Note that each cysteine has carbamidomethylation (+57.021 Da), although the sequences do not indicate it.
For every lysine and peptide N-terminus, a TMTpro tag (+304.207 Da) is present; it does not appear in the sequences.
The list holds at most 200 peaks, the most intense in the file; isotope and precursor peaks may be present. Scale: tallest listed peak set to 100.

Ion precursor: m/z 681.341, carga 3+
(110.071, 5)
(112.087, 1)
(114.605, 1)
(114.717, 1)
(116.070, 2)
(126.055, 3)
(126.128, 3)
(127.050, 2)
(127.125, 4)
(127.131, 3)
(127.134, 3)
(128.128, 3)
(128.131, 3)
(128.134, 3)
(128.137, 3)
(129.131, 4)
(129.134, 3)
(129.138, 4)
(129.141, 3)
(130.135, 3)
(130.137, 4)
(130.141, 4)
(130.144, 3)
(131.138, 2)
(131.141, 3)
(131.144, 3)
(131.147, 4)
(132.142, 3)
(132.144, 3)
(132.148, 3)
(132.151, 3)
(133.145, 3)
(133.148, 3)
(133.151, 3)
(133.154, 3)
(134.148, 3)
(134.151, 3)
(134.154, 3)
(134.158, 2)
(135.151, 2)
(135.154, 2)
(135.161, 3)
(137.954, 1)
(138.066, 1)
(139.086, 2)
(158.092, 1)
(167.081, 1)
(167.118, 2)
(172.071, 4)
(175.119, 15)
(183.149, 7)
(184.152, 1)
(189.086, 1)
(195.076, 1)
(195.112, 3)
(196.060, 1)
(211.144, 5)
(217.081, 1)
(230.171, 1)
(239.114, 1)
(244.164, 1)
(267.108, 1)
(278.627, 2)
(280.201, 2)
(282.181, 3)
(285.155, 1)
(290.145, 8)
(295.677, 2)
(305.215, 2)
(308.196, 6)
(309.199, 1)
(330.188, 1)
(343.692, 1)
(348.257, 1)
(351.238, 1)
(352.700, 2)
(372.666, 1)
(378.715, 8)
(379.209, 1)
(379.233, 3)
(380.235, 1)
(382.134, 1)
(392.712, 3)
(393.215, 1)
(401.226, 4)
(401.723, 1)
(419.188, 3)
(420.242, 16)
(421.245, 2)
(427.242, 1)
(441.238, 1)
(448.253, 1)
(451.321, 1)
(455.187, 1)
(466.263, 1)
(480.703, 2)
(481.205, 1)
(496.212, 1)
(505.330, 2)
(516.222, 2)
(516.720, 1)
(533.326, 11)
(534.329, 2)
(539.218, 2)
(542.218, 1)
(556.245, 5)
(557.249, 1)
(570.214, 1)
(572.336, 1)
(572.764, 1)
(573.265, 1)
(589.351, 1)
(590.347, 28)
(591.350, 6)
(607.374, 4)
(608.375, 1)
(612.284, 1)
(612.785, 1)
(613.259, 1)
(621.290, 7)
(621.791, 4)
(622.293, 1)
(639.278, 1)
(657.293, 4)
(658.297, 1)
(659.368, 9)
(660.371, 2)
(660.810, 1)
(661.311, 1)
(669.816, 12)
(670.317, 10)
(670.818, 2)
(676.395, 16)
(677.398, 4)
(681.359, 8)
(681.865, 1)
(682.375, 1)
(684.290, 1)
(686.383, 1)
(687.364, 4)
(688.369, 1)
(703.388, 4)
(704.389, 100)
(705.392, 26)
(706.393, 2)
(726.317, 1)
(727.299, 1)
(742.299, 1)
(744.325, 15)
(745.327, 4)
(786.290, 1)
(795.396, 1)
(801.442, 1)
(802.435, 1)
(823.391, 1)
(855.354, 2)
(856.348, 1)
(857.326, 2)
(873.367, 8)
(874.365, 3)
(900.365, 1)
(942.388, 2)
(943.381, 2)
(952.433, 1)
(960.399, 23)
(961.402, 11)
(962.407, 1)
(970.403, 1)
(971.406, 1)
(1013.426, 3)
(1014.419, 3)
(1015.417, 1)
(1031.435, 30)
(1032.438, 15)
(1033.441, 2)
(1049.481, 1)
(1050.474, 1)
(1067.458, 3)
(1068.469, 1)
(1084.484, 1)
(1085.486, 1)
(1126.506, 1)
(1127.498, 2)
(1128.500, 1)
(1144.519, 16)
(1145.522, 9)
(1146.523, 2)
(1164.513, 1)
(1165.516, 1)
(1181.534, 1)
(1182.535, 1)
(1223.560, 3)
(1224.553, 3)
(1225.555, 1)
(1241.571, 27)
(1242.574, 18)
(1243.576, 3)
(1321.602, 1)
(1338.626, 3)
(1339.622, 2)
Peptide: DLGNPPLASESTHEDR (99%)
Molecular formula: C79[13C]7H137N23[15N]2O32
Matched intensity: 86%
Bond coverage: 15 of 15
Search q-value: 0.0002
From protein: Checkpoint protein HUS1 (HUS1, O60921)
Position in protein: 207-222
Precursor neutral mass: 2041.001 Da
Stretches of unproven order: none
Ion assignments:
mz,ion
175.119,y1 +R
290.145,y2 +D
419.188,y3 +E
556.245,y4 +H
278.627,y4++
657.293,y5 +T
744.325,y6 +S
372.666,y6++
873.367,y7 +E
960.399,y8 +S
480.703,y8++
1031.435,y9 +A
516.222,y9++
1144.519,y10 +L
572.764,y10++
1241.571,y11 +P
621.290,y11++
1338.626,y12 +P
669.816,y12++
420.242,b1 +D
533.326,b2 +L
590.347,b3 +G
704.389,b4 +N
801.442,b5 +P
158.092,y1-NH3
539.218,y4-NH3
639.278,y5-H2O
726.317,y6-H2O
727.299,y6-NH3
855.354,y7-H2O
942.388,y8-H2O
943.381,y8-NH3
1013.426,y9-H2O
1126.506,y10-H2O
1127.498,y10-NH3
1223.560,y11-H2O
1224.553,y11-NH3
612.284,y11-H2O++
1321.602,y12-NH3
660.810,y12-H2O++
572.336,b3-H2O
686.383,b4-H2O
687.364,b4-NH3
505.330,a2
676.395,a4
167.118,internal PP-CO
172.071,internal GN
183.149,internal PL-CO
189.086,internal ST
195.112,internal PP
211.144,internal PL
217.081,internal SE
239.114,internal TH
267.108,internal HE
282.181,internal PLA
285.155,internal LGN
308.196,internal PPL
379.233,internal PPLA
382.134,internal HED
455.187,internal ESTH
466.263,internal PPLAS
110.071,imm. H
112.087,imm. R-NH3
305.215,tag ion
126.128,reporter
127.125,reporter
127.131,reporter
127.134,reporter
128.128,reporter
128.131,reporter
128.134,reporter
128.137,reporter
129.131,reporter
129.134,reporter
129.138,reporter
129.141,reporter
130.135,reporter
130.137,reporter
130.141,reporter
130.144,reporter
131.138,reporter
131.141,reporter
131.144,reporter
131.147,reporter
132.142,reporter
132.144,reporter
132.148,reporter
132.151,reporter
133.145,reporter
133.148,reporter
133.151,reporter
133.154,reporter
134.148,reporter
134.151,reporter
134.154,reporter
134.158,reporter
135.151,reporter
135.154,reporter
135.161,reporter
184.152,internal PL-CO 13C
309.199,internal PPL 13C
380.235,internal PPLA 13C
421.245,b1 13C
481.205,y8++ 13C
516.720,y9++ 13C
534.329,b2 13C
557.249,y4 13C
573.265,y10++ 13C
591.350,b3 13C
612.785,y11-H2O++ 13C
621.791,y11++ 13C
622.293,y11++ 13C2
658.297,y5 13C
661.311,y12-H2O++ 13C
670.317,y12++ 13C
670.818,y12++ 13C2
677.398,a4 13C
688.369,b4-NH3 13C
705.392,b4 13C
706.393,b4 13C2
745.327,y6 13C
874.365,y7 13C
961.402,y8 13C
962.407,y8 13C2
1032.438,y9 13C
1033.441,y9 13C2
1128.500,y10-NH3 13C
1145.522,y10 13C
1146.523,y10 13C2
1225.555,y11-NH3 13C
1242.574,y11 13C
1243.576,y11 13C2
1339.622,y12 13C

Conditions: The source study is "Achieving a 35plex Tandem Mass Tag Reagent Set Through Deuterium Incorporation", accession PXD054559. Organism(s): Homo sapiens. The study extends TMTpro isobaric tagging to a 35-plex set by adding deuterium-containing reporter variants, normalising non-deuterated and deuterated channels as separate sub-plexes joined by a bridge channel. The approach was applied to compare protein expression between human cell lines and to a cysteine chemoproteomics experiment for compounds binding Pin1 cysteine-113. Conditions of this sample: material: cells. The proteins were cleaved with trypsin. The fragmentation method was HCD.